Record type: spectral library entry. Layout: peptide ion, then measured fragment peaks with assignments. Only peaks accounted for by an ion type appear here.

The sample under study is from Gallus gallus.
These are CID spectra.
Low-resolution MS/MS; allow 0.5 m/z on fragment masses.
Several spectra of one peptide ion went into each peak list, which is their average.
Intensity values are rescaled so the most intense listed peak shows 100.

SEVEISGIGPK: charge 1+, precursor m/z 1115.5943
414.3	16	y4
471.4	37	y5
472.3	4	y5 iso1
540.3	17	b5-H2O or y6-H2O
558.4	68	y6
559.4	7	y6 iso1
671.4	55	y7
672.5	8	y7 iso1
684.3	31	b7-H2O
685.3	4	b7-H2O iso1
702.3	26	b7
797.3	21	b8-H2O
800.5	17	y8
815.3	17	b8
854.4	28	b9-H2O
855.5	5	b9-H2O iso1
872.4	12	b9
899.5	60	y9
900.5	11	y9 iso1
1097.5	100	prec-H2O
Estimated confidence: confident, 99%

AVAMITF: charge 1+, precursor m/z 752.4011
373.1	20	b4
458.3	21	a5
486.2	100	b5
511.2	7	y4
559.3	9	a6
569.2	39	b6-H2O
582.2	7	y5
587.2	96	b6
734.3	28	prec-H2O
Estimated confidence: confident, 99%

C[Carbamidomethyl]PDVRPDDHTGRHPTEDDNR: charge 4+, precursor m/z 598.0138
272.2	9	y2-NH3
289.2	40	y2
373.2	6	b3
404.3	4	y3
478.3	9	b8++
479.2	12	y12+++
517.5	38	y13+++
649.6	12	y11++
673.2	37	y17+++
701.4	100	b18+++
711.7	23	y18+++
718.1	23	y12++
744.1	14	y19+++
772.5	5	b13++
840.4	12	b7
841.5	5	b7 iso1
955.4	5	b8
Estimated confidence: confident, 99%